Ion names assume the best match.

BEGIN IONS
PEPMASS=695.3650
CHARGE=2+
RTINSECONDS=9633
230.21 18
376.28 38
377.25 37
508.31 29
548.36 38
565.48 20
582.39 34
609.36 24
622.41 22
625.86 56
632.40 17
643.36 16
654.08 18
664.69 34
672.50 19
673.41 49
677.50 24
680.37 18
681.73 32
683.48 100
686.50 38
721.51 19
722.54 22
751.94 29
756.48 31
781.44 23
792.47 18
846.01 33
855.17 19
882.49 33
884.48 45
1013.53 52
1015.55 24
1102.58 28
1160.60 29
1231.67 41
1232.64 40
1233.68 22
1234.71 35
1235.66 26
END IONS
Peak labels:
- 781.44: y6
- 882.49: y7
- 1013.53: y8
- 508.31: b2
- 609.36: b3
- 756.48: b4
- 884.48: b5
- 1015.55: b6
- 1102.58: b7
- 686.50: p-18^2
Possible identities:
1) [+229.1629]-FMTFQMSLR (99%)
Chemical formula: C60[13C]4H101N14[15N]O15S2
Theoretical neutral mass: 1388.7148 Da
Precursor mass error: +0.5 ppm
Share of listed intensity explained: 26%
Backbone bonds with an ion: 7 of 8
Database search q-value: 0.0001
Protein match: Cohesin subunit SA-2 (STAG2, Q8N3U4)
Protein positions: 1025-1033
Protein's organism: Homo sapiens

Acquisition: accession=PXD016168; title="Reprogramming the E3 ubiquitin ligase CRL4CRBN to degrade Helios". The sample was prepared from Homo sapiens. The peptides result from digestion with trypsin. Recorded with CID fragmentation (instrument: Orbitrap Fusion Lumos). Low-resolution MS/MS; allow 0.5 m/z on fragment masses.